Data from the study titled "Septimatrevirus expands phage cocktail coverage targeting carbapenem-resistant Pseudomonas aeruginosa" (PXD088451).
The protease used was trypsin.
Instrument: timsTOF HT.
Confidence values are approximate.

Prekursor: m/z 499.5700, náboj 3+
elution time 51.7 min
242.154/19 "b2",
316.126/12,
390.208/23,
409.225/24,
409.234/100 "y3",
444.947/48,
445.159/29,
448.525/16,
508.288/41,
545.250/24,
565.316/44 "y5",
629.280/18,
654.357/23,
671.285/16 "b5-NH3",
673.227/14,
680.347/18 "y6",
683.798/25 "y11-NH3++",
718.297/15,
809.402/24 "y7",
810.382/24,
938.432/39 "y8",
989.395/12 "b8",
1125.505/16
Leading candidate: IQMWEEDGVPHR
Confidence in the match: confident
Modifications: none; Calculated mass: 1495.6878 Da; Backbone bonds with an ion: 7 of 11; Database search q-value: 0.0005; Precursor neutral mass: 1495.688 Da; Order not fixed by the main ion series: I1-Q2, M3-W4, P10-R12